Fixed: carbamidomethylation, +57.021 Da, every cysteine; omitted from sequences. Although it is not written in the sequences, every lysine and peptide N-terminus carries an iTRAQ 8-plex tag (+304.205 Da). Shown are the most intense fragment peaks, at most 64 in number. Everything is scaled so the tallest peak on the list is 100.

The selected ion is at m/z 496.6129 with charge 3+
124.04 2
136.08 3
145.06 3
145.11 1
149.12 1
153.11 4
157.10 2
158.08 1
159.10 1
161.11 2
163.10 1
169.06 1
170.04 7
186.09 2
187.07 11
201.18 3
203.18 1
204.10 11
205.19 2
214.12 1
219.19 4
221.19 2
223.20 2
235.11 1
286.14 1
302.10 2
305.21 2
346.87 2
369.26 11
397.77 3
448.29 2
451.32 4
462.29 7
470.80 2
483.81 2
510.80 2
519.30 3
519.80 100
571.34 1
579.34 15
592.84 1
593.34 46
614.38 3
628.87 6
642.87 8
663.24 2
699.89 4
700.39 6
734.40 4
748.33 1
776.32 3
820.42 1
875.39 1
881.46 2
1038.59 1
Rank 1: KGEDFVNA
Confidence: 99%
Modifications: only the fixed ones; Monoisotopic mass: 1486.8241 Da; Precursor error: -4.9 ppm; Share of listed intensity explained: 68%; Bonds covered: 7 of 7; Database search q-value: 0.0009; Protein match: malate dehydrogenase (PTTT1_LOCUS33336, A0A8J9SQU9); Residues: 266-273; Protein's organism: Phaeodactylum tricornutum; Measured neutral mass: 1486.817 Da
Assigned peaks: 204.10 (y2+), 369.26 (b1++), 397.77 (b2++), 462.29 (b3++), 1038.59 (b4+), 519.80 (b4++), 593.34 (b5++), 642.87 (b6++), 699.89 (b7++), 186.09 (y2-H2O+), 187.07 (y2-NH3+), 286.14 (y3-NH3+), 510.80 (b4-H2O++), 214.12 (int(VN)), 302.10 (int(GED)), 305.21 (intact tag), 700.39 (b7++ isotope)

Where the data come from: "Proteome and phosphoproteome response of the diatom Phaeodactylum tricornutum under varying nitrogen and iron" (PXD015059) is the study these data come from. The sample analysed here came from Phaeodactylum tricornutum. Sample conditions: material: cells. Enzyme used for proteolysis: trypsin. The instrument was LTQ Orbitrap Velos.